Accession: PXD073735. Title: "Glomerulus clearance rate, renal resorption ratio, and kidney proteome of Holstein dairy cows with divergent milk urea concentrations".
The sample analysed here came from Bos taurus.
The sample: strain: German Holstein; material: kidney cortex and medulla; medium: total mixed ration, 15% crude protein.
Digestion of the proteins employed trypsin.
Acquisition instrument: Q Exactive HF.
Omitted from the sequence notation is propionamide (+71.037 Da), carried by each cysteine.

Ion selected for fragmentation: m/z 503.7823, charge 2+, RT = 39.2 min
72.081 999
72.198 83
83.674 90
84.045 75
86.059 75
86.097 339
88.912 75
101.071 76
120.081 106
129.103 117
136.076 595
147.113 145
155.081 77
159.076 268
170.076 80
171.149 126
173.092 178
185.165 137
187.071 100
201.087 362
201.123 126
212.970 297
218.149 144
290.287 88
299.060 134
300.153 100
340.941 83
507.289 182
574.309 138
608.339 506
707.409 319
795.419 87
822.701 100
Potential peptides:
1. EAVVTAAFAK: very high
PTMs: none
Molecular formula: C46H75N11O14
Mass error: +0.5 ppm
Explained intensity: 52%
Bonds covered: 6 of 9
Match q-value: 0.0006
Source protein: Calcyphosin (CAPS, Q0VCC0)
Residues: 95-104
Protein's organism: Bos taurus
Neutral mass: 1005.550 Da
Assignments: 72.081 (immonium V), 84.045 (immonium E-H2O), 120.081 (immonium F), 129.103 (y(1)-H2O), 147.113 (y(1)), 173.092 (a(2)), 201.087 (b(2)), 201.123 (y(2)-NH3), 218.149 (y(2)), 300.153 (b(3)), 507.289 (y(5)), 608.339 (y(6)), 707.409 (y(7))